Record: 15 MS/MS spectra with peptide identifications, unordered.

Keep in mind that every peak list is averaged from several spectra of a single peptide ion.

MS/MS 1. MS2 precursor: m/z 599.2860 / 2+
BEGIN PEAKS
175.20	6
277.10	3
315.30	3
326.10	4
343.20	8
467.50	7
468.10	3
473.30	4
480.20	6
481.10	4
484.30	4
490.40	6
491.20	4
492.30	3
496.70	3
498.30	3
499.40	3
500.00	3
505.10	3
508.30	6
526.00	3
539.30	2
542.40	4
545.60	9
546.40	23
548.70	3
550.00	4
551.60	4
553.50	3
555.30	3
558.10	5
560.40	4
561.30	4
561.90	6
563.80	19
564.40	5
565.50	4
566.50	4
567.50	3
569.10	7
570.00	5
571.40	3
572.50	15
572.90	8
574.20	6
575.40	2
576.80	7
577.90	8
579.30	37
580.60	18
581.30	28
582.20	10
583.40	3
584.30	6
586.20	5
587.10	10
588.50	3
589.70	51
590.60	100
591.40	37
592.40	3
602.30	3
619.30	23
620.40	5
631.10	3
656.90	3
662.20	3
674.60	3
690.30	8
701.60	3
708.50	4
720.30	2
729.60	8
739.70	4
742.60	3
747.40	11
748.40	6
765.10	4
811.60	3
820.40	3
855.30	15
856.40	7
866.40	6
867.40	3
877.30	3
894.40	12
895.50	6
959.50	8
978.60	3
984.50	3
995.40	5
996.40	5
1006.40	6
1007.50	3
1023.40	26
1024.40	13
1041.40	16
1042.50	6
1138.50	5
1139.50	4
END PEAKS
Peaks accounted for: y1 (175.20) | y4 (508.30) | y5 (579.30) | y7 (855.30) | y8 (984.50) | y9 (1041.40) | b3 (343.20) | b5 (619.30) | b7 (747.40) | b8 (894.40) | b9 (1023.40) | b3-NH3 (326.10) | b4-NH3 (473.30) | b5-NH3 (602.30) | b9-NH3 (1006.40) | precursor-H2O++ (590.60) | b5 13C (620.40) | b7 13C (748.40) | y7 13C (856.40) | b8 13C (895.50) | b9-NH3 13C (1007.50) | y9 13C (1042.50)
Proposed peptide: RGEFEAGFER (very strong)

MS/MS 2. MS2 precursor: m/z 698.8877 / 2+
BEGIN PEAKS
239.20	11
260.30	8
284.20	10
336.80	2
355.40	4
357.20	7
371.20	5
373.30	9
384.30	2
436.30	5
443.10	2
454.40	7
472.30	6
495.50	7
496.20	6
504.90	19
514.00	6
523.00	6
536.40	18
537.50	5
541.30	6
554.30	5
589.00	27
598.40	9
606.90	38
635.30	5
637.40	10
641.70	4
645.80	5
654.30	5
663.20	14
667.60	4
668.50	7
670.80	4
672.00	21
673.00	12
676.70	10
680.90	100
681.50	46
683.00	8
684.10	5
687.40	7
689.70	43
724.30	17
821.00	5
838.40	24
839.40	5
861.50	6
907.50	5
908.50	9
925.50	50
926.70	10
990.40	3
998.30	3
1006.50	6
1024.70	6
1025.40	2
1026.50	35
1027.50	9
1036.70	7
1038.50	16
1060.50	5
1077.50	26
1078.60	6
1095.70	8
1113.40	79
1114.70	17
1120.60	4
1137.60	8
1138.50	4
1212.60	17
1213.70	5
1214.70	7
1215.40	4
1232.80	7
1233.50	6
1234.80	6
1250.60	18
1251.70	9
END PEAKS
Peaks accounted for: y2 (260.30) | y3 (373.30) | y4 (536.40) | y5 (637.40) | y6 (724.30) | y7 (838.40) | y8 (925.50) | y9 (1026.50) | y10 (1113.40) | y11 (1212.60) | y11++ (606.90) | b3 (284.20) | b4 (371.20) | b5 (472.30) | b9 (861.50) | b11 (1137.60) | b12 (1250.60) | y8-H2O (907.50) | y8-NH3 (908.50) | y9-H2O++ (504.90) | b6-H2O (541.30) | b10-H2O (1006.50) | b11-NH3 (1120.60) | b12-NH3 (1233.50) | precursor-H2O++ (689.70) | y4 13C (537.50) | y7 13C (839.40) | y9 13C (1027.50) | b11 13C (1138.50) | y11 13C (1213.70) | b12 13C (1251.70)
Proposed peptide: LAVSTSNSTYLLK (very strong)

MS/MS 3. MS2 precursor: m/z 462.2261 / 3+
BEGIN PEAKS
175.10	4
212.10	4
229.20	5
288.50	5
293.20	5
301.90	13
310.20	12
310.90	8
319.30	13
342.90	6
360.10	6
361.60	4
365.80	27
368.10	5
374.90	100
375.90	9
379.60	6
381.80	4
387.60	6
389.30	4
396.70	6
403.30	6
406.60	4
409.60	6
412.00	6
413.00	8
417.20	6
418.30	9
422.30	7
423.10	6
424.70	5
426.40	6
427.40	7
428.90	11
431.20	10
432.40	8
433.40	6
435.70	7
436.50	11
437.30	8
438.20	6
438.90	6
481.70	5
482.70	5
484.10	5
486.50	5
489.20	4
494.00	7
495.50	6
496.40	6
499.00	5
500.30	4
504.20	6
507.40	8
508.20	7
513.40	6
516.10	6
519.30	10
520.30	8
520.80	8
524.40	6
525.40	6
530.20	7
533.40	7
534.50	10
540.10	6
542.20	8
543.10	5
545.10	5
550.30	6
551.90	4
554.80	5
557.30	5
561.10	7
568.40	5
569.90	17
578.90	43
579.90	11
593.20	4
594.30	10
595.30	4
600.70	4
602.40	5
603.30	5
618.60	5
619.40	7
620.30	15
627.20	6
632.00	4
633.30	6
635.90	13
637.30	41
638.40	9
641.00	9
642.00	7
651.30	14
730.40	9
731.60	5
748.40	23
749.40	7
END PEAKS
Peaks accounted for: y5 (507.40) | y6 (594.30) | y7 (651.30) | y8 (748.40) | y8++ (374.90) | y9++ (418.30) | y12++ (578.90) | y13++ (635.90) | b5 (550.30) | b6 (637.30) | b6++ (319.30) | b11++ (542.20) | y8-H2O++ (365.80) | y6 13C (595.30) | b6 13C (638.40) | y8 13C (749.40)
Proposed peptide: NNAHLSPGSM(ox)GGVK (very strong)

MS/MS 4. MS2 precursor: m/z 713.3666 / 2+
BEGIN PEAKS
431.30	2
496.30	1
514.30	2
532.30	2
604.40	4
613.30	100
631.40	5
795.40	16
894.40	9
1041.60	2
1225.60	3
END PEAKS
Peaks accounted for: y7 (795.40) | y8 (894.40) | y9 (1041.60) | y11 (1225.60) | b5 (532.30) | b6 (631.40) | y11-H2O++ (604.40) | b5-H2O (514.30) | y11++ or b6-H2O (613.30)
Proposed peptide: SLPSFVPYETSAK (strong)

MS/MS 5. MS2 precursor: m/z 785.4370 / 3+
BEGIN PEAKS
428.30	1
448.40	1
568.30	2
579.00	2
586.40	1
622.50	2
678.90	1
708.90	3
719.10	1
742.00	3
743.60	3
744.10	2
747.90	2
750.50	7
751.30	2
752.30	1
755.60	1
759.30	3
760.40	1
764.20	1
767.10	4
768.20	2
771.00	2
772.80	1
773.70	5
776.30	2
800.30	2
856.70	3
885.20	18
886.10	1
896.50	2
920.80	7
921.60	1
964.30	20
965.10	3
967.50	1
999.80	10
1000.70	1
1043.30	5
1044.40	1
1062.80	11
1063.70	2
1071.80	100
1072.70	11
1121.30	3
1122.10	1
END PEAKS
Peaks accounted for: y7 (759.30) | y13++ (743.60) | y15++ (856.70) | y16++ (885.20) | y17++ (920.80) | y18++ (964.30) | y19++ (999.80) | y21++ (1071.80) | y22++ (1121.30) | y22+++ (747.90) | y21-H2O++ or y21-NH3++ (1062.80) | y7 13C (760.40)
Proposed peptide: IVGSASAGILELSLFHPVDTISK (very strong)

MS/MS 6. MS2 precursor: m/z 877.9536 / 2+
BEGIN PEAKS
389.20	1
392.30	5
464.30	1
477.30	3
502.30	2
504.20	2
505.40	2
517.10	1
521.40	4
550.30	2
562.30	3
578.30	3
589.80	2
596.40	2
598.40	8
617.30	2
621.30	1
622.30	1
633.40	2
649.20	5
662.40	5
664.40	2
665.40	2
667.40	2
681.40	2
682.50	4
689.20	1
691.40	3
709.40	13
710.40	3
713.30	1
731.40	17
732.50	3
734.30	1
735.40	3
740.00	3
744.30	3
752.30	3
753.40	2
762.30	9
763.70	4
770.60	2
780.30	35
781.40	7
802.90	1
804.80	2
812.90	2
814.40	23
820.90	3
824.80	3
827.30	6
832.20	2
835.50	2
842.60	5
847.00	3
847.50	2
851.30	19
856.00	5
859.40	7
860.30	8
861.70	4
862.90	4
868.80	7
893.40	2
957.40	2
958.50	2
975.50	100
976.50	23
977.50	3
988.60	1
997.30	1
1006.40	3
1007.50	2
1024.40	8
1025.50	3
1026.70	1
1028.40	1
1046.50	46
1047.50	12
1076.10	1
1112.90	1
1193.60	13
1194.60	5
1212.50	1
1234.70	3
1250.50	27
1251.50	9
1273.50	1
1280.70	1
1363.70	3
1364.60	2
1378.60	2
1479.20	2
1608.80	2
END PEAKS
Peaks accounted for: y5 (521.40) | y7 (731.40) | y9 (975.50) | y10 (1046.50) | y11 (1193.60) | y12 (1250.50) | y13 (1363.70) | y13++ (682.50) | y14++ (740.00) | b3 (392.30) | b4 (505.40) | b5 (562.30) | b6 (709.40) | b7 (780.30) | b9 (1024.40) | b11 (1234.70) | b15 (1608.80) | y9-H2O (957.40) | b6-H2O (691.40) | b7-H2O (762.30) | b8-H2O (859.40) | b9-H2O (1006.40) | a4 (477.30) | a7 (752.30) | b6 13C (710.40) | y7 13C (732.50) | b7 13C (781.40) | y9 13C (976.50) | b9-H2O 13C (1007.50) | b9 13C (1025.50) | y10 13C (1047.50) | y11 13C (1194.60) | y12 13C (1251.50) | y13 13C (1364.60)
Proposed peptide: LYDIGFAPFPLGSTEK (very strong)

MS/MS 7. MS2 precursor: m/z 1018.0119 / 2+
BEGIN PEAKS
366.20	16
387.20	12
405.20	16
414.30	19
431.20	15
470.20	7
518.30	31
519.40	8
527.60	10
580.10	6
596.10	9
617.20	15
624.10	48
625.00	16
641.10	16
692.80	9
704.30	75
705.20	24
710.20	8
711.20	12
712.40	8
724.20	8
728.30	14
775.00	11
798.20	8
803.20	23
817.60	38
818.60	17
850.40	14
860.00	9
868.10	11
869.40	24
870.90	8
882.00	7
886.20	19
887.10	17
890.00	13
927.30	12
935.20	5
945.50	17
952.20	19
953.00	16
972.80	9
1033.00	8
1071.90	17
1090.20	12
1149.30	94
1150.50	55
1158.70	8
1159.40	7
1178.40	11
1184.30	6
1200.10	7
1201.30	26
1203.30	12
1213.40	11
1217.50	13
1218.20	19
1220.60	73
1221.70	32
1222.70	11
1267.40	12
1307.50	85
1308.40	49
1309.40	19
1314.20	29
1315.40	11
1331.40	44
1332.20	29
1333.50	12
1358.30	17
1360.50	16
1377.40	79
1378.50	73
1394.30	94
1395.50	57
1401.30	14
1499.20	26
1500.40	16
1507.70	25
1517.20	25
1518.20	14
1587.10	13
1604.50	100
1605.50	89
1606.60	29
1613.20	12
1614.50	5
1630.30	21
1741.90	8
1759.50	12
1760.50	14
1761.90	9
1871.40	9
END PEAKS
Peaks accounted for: y3 (405.20) | y4 (518.30) | y5 (617.20) | y6 (704.30) | y7 (817.60) | y8 (945.50) | y10 (1149.30) | y11 (1220.60) | y12 (1307.50) | y13 (1394.30) | y14 (1507.70) | y15 (1604.50) | y16++ (860.00) | b5 (431.20) | b7 (641.10) | b8 (728.30) | b10 (886.20) | b12 (1090.20) | b14 (1331.40) | y8-H2O (927.30) | b7-NH3 (624.10) | b8-H2O (710.20) | b8-NH3 (711.20) | b9-NH3 (798.20) | b10-NH3 (869.40) | b18-H2O (1741.90) | y4 13C (519.40) | b7-NH3 13C (625.00) | y6 13C (705.20) | y7 13C (818.60) | y10 13C (1150.50) | y11 13C (1221.70) | y12 13C (1308.40) | y13 13C (1395.50) | y15 13C (1605.50)
Proposed peptide: MGAGNPLSSAFGQISVLEEK (very strong)

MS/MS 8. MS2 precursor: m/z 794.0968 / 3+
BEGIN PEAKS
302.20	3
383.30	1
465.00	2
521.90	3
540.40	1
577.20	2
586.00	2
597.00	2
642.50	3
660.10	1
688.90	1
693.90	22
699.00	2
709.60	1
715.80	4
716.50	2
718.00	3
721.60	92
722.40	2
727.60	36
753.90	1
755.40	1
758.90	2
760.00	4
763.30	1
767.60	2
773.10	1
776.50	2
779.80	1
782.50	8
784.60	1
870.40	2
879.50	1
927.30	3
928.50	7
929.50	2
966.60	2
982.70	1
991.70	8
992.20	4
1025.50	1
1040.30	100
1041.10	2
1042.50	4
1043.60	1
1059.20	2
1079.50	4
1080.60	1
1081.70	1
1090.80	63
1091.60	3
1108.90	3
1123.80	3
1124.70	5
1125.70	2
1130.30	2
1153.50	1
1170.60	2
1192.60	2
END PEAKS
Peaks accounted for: y6 (716.50) | y8 (928.50) | y9 (1042.50) | y9++ (521.90) | y11++ (642.50) | y12++ (699.00) | y15++ (870.40) | y16++ (927.30) | y17++ (991.70) | y18++ (1040.30) | y18+++ (693.90) | y19++ (1090.80) | b3 (302.20) | y19-H2O+++ (721.60) | b11-H2O (1192.60) | b13-H2O++ (718.00) | y8 13C (929.50) | y9 13C (1043.60)
Proposed peptide: SLTPELETLLIQNPDSFVHVK (very strong)

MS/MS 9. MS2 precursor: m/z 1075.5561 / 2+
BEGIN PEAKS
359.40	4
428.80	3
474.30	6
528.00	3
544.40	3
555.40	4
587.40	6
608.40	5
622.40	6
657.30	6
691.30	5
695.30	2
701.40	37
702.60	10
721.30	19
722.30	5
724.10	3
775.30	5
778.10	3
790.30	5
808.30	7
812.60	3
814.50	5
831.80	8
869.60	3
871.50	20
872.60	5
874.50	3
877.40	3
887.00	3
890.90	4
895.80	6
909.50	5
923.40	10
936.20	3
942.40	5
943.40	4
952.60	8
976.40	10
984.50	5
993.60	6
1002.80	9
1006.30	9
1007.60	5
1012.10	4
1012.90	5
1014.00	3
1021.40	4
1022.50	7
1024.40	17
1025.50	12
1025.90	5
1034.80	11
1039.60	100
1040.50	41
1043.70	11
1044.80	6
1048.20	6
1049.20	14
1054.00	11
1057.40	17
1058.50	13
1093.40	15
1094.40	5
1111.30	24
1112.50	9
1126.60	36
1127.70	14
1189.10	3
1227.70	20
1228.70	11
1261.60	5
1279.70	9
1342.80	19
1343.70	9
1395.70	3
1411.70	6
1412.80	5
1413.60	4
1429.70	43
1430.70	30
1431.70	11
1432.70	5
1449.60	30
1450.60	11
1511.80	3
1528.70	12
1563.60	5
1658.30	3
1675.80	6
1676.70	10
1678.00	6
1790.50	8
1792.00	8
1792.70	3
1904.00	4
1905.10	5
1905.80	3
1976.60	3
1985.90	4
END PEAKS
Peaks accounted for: y4 (474.30) | y5 (587.40) | y6 (701.40) | y7 (814.50) | y8 (871.50) | y9 (942.40) | y10 (1039.60) | y11 (1126.60) | y12 (1227.70) | y13 (1342.80) | y14 (1429.70) | y15 (1528.70) | y16 (1675.80) | y18 (1904.00) | y18++ (952.60) | b6 (721.30) | b7 (808.30) | b8 (923.40) | b9 (1024.40) | b12 (1279.70) | b14 (1449.60) | b15 (1563.60) | b16 (1676.70) | y10-NH3 (1022.50) | y14-H2O (1411.70) | y15-NH3 (1511.80) | b7-H2O (790.30) | b9-H2O (1006.30) | b10-H2O (1093.40) | b12-H2O (1261.60) | y6 13C (702.60) | b6 13C (722.30) | y8 13C (872.60) | y9 13C (943.40) | b9 13C (1025.50) | y10 13C (1040.50) | b10-H2O 13C (1094.40) | y11 13C (1127.70) | y12 13C (1228.70) | y13 13C (1343.70) | y14-H2O 13C (1412.80) | y14 13C (1430.70) | b14 13C (1450.60)
Proposed peptide: M(ox)VIDFVSDTSPAGINLDLVK (very strong)

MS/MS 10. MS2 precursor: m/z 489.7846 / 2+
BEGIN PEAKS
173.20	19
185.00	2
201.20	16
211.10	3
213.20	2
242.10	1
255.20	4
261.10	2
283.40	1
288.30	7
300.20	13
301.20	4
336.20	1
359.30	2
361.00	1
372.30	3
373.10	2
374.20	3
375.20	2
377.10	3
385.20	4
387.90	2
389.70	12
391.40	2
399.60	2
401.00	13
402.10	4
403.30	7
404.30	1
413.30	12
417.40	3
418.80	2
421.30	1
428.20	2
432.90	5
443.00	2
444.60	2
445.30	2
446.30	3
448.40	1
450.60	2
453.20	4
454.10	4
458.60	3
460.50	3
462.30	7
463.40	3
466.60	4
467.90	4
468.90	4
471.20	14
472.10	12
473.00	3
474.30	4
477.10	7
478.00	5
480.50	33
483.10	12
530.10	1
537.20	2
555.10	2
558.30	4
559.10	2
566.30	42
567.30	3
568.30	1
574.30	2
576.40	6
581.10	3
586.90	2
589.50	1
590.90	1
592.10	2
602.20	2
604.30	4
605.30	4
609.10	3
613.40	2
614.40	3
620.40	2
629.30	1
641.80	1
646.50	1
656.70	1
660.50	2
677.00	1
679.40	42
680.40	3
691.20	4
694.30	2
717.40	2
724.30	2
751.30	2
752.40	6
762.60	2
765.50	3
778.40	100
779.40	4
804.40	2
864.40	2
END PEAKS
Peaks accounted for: y2 (288.30) | y3 (403.30) | y4 (566.30) | y5 (679.40) | y6 (778.40) | y6++ (389.70) | b2 (201.20) | b3 (300.20) | b4 (413.30) | b5 (576.40) | y3-H2O (385.20) | b5-H2O (558.30) | a2 (173.20) | precursor-H2O++ (480.50) | y3 13C (404.30) | y4 13C (567.30) | y5 13C (680.40) | y6 13C (779.40)
Proposed peptide: SIVIYDLR (very strong)

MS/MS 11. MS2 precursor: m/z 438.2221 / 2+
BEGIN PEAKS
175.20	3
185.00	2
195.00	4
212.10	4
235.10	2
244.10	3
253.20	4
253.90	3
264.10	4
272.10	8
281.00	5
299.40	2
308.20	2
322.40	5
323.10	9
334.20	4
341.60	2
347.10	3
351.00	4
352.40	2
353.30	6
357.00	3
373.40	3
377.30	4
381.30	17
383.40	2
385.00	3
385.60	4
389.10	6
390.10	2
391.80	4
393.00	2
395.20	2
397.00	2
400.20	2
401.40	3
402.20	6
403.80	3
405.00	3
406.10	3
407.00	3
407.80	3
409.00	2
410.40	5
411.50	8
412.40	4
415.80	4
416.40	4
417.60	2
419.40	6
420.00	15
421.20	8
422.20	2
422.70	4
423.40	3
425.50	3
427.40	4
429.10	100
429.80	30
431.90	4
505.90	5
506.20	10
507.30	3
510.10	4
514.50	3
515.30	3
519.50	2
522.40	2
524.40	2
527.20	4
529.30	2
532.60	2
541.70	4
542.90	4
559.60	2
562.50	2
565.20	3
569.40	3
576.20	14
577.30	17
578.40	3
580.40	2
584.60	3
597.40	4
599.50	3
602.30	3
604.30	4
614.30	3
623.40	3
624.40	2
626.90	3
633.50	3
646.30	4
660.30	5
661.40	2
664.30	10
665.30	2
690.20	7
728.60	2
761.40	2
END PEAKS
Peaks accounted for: y2 (272.10) | y4 (506.20) | y5 (577.30) | y6 (664.30) | y7 (761.40) | y7++ (381.30) | b2 (212.10) | b6 (604.30) | y3-NH3 (402.20) | y6-H2O (646.30) | b2-NH3 (195.00) | a6 (576.20) | precursor-H2O++ (429.10) | y4 13C (507.30) | y5 13C (578.40) | y6 13C (665.30)
Proposed peptide: NPSASFPR (very strong)

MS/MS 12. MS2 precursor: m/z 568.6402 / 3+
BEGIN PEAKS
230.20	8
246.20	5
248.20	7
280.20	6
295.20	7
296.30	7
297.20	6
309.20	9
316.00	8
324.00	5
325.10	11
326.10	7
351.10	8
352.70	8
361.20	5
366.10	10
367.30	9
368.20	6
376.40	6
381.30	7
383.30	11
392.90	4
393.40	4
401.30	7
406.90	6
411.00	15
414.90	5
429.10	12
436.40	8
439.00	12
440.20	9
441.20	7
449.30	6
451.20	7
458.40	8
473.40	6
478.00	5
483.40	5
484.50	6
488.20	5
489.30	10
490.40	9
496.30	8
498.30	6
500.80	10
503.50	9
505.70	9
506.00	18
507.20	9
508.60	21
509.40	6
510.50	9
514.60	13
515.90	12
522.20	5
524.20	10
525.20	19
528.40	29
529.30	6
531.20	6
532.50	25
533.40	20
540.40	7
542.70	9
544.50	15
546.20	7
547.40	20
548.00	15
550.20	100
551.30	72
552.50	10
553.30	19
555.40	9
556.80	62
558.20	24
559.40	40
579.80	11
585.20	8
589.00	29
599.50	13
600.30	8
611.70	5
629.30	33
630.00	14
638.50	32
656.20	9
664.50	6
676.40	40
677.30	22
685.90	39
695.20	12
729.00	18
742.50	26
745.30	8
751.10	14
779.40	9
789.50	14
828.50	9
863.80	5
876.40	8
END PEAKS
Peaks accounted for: y2 (248.20) | y3 (361.20) | y5 (547.40) | y6 (676.40) | y7 (789.50) | y8 (876.40) | y8++ (439.00) | y9++ (489.30) | y11++ (553.30) | y12++ (589.00) | y13++ (638.50) | y14++ (695.20) | b5 (528.40) | b6 (599.50) | b9 (828.50) | b15++ (729.00) | b16++ (779.40) | y2-H2O (230.20) | y6 13C (677.30)
Proposed peptide: SDLLVAGATSIEDALTK (very strong)

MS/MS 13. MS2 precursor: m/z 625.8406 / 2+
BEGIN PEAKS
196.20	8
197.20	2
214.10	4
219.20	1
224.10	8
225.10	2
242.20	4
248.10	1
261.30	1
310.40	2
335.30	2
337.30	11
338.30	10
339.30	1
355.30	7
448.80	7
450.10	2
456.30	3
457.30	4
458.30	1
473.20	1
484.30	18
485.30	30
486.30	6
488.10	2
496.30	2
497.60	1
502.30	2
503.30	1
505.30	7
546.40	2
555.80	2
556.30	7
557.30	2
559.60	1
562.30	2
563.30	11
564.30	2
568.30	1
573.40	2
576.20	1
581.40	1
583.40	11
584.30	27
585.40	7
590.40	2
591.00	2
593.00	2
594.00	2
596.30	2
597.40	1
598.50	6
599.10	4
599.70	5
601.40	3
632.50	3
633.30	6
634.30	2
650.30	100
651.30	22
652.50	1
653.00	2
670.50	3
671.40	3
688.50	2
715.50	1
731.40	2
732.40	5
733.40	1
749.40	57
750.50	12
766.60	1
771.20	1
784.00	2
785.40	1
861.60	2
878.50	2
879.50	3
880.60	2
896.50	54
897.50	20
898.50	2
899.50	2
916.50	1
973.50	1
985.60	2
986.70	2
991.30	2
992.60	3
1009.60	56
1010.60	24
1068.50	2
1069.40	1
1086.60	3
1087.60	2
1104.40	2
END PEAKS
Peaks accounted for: y3 (335.30) | y5 (563.30) | y6 (650.30) | y7 (749.40) | y8 (896.50) | y8++ (448.80) | y9 (1009.60) | y9++ (505.30) | b2 (242.20) | b3 (355.30) | b4 (502.30) | b5 (601.40) | y6-NH3 (633.30) | y7-H2O (731.40) | y7-NH3 (732.40) | y8-H2O (878.50) | y8-NH3 (879.50) | y9-NH3 (992.60) | b2-H2O (224.10) | b3-H2O (337.30) | b4-H2O (484.30) | b4-NH3 (485.30) | b5-H2O (583.40) | b5-NH3 (584.30) | b6-H2O (670.50) | b8-NH3 (899.50) | b10-H2O (1086.60) | a2 (214.10) | b4-NH3 13C (486.30) | y5 13C (564.30) | b5-NH3 13C (585.40) | y6-NH3 13C (634.30) | y6 13C (651.30) | y7-NH3 13C (733.40) | y7 13C (750.50) | y8-NH3 13C (880.60) | y8 13C (897.50) | y9 13C (1010.60)
Proposed peptide: QIIFVSNNSTK (very strong)

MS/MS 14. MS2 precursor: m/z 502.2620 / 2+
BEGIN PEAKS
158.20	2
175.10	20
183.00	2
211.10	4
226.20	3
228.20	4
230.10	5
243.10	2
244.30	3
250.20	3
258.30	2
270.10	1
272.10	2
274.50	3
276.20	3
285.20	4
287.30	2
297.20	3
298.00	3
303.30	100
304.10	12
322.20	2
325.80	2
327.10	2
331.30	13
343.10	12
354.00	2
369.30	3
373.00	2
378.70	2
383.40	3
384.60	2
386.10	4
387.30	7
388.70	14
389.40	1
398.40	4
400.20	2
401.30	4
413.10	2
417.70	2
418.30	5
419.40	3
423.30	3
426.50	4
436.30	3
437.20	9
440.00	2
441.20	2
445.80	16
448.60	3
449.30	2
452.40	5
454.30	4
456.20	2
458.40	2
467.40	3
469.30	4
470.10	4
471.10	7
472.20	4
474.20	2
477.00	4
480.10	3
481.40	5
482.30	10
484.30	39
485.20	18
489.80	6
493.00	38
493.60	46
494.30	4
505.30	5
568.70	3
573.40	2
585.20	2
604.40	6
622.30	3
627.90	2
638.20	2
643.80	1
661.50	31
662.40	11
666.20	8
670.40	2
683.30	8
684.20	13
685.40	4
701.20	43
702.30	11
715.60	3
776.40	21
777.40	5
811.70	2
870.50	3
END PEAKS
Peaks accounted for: y1 (175.10) | y2 (303.30) | y3 (418.30) | y4 (505.30) | y5 (604.40) | y6 (661.50) | y6++ (331.30) | y7 (776.40) | y7++ (388.70) | y8++ (445.80) | b2 (228.20) | b3 (343.10) | b7 (701.20) | y2-H2O (285.20) | b2-NH3 (211.10) | b5-NH3 (482.30) | b7-H2O (683.30) | b7-NH3 (684.20) | precursor-H2O++ (493.60) | y6 13C (662.40) | b7 13C (702.30) | y7 13C (777.40)
Proposed peptide: LNDGVSDKR (very strong)

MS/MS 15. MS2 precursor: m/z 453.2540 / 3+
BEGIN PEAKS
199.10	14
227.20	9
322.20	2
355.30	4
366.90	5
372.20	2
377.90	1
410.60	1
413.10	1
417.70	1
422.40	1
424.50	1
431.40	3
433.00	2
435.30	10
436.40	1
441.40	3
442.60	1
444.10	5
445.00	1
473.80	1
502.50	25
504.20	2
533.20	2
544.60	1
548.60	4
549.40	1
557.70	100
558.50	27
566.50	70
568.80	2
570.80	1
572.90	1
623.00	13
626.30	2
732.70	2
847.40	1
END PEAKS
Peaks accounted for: y3 (431.40) | y6 (732.70) | y6++ (366.90) | y9++ (502.50) | y10++ (566.50) | y11++ (623.00) | b2 (227.20) | b3 (355.30) | a2 (199.10)
Proposed peptide: IIQGVDTSIHFK (very strong)

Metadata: The sample material stems from Schizosaccharomyces pombe. Method used for fragmentation: CID. MS2 resolution: low (0.5 m/z tolerance).